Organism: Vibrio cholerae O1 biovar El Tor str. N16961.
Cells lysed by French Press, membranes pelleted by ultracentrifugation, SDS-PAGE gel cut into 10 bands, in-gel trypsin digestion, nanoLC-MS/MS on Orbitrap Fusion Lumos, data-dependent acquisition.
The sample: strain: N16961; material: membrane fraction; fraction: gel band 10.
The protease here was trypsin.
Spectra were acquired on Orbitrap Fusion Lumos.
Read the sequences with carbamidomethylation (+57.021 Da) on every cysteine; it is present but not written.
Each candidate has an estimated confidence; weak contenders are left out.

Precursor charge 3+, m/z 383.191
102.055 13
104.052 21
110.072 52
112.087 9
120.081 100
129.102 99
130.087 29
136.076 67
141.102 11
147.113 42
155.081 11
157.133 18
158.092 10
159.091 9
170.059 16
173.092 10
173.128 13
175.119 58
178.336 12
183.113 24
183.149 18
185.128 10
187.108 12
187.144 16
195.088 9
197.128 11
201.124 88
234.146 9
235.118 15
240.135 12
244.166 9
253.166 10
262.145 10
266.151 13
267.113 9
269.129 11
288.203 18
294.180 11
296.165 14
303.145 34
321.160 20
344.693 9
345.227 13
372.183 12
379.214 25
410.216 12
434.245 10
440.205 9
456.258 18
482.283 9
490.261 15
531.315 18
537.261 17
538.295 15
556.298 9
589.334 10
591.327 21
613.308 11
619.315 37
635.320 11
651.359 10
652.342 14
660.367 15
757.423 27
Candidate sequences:
#1 MQMPEDKIR: probable
Modified residues: none | Formula: C47H82N14O15S2 | Calculated monoisotopic mass: 1146.5525 Da | Matched intensity: 15% | Measured neutral mass: 1146.551 Da
Annotation: 175.119 [y1 +R] | 288.203 [y2 +I] | 660.367 [y5 +EDK] | 757.423 [y6 +P] | 379.214 [y6++] | 158.092 [y1-NH3] | 102.055 [immonium E] | 104.052 [immonium M] | 112.087 [immonium R-NH3]